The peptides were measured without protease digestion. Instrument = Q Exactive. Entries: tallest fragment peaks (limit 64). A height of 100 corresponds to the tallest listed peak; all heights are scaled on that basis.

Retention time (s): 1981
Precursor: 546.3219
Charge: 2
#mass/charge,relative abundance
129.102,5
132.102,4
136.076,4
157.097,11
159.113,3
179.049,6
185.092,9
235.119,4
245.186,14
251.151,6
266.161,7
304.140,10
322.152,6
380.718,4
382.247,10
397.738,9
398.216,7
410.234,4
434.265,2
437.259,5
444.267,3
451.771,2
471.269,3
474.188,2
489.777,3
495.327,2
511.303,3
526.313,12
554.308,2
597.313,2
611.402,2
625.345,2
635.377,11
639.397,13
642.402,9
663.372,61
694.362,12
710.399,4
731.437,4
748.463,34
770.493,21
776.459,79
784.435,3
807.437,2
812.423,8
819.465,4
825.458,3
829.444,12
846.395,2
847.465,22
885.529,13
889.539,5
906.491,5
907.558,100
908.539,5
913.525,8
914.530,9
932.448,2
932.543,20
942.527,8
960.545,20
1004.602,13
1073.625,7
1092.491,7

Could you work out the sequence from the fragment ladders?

For precursor m/z 546.3219 and charge 2+: neutral mass 1090.629 Da.

With water plus a proton (19.018) as the starting point, the y ladder from the C-terminus reads:
y1 132.102: +113.084 = L/I
y2 245.186: +113.084 = L/I
y3 382.247: +137.061 = H
y4 495.327: +113.080 = L/I
y5 642.402: +147.075 = F
y6 770.493: +128.091 = K
y7 907.558: +137.065 = H
y8 1004.602: +97.044 = P
From: last y ion; to: whole peptide (MH+); difference: 87.03 = S

The b ions, taken from the N-terminus, build up from a proton (1.007):
b2 185.092: +184.085 = perhaps P + S (order unknown)
b3 322.152: +137.060 = H
b5 597.313: +275.161 = perhaps F + K (order unknown)
b6 710.399: +113.086 = L/I
b7 847.465: +137.066 = H
b8 960.545: +113.080 = L/I
Gap from the last b ion to MH+ - H2O: 113.08 = L/I

Sequence matched: SPHKFLHLL (theoretical mass 1090.629 Da). These steps cannot tell L from I.

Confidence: very high, 99%
Fragment annotation:
132.102: y1+
157.097: a2+
185.092: b2+
245.186: y2+
304.140: b3-H2O+
322.152: b3+
382.247: y3+
398.216: FLH internal
495.327: y4+
511.303: FLHL internal
526.313: HKFL internal
597.313: b5+
642.402: y5+
710.399: b6+
770.493: y6+
819.465: a7+
829.444: b7-H2O+
847.465: b7+
907.558: y7+
932.543: a8+
942.527: b8-H2O+
960.545: b8+
1004.602: y8+